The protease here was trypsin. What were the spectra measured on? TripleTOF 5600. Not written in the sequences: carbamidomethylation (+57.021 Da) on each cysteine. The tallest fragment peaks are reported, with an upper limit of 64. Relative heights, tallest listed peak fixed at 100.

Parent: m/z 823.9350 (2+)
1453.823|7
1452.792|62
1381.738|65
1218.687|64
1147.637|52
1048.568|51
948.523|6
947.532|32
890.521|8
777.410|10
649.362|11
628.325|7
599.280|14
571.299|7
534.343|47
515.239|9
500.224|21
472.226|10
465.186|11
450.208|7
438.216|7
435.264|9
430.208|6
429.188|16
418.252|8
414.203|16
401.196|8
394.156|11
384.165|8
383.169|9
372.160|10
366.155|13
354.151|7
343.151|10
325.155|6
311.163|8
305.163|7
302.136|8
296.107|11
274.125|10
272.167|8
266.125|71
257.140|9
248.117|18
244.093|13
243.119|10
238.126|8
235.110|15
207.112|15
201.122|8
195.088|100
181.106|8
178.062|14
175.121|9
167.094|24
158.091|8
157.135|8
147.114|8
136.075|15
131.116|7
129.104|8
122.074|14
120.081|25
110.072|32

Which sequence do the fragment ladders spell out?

The precursor m/z of 823.9350 at charge 2+ translates to a neutral mass of 1645.855 Da.

Take water plus a proton (19.018) as the start and read the y series from the C-terminus:
y1 175.121: +156.103 = R
y3 435.264: +260.143 = a gap that could be F + L/I
y4 534.343: +99.079 = V
y5 649.362: +115.019 = D
y7 890.521: +241.159 = a gap that could be L/I + Q
y8 947.532: +57.011 = G
y9 1048.568: +101.036 = T
y10 1147.637: +99.069 = V
y11 1218.687: +71.050 = A
y12 1381.738: +163.051 = Y
y13 1452.792: +71.054 = A
Beyond the last y ion, up to the whole peptide (MH+): 194.07 = a gap that could be G + H

Stepping through the b ions from the N-terminus, beginning from a proton (1.007):
b2 195.088: +194.081 = a gap that could be G + H
b3 266.125: +71.037 = A
b4 429.188: +163.063 = Y
b5 500.224: +71.036 = A

Combined: (194.081 Da)AYAVTG(241.159 Da)DV(260.143 Da)R. These steps give only the mass of each gap.

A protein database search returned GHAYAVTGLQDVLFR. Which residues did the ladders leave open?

- GH: calculated 194.080, observed 194.081
- LQ: calculated 241.143, observed 241.159
- LF: calculated 260.152, observed 260.143
Total: 1645.858 Da calculated, 1645.855 Da from the precursor.

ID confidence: 99%
Labelled peaks:
imm H	110.072
imm F	120.081
imm Y	136.075
y1-NH3	158.091
a2	167.094
y1	175.121
b2	195.088
internal VT	201.122
a3	238.126
internal QD	244.093
b3-H2O	248.117
b3	266.125
y2-NH3	305.163
a4	401.196
y3-NH3	418.252
b4	429.188
y3	435.264
b5	500.224
y4	534.343
y5	649.362
y7	890.521
y8	947.532
y9	1048.568
y10	1147.637
y11	1218.687
y12	1381.738
y13	1452.792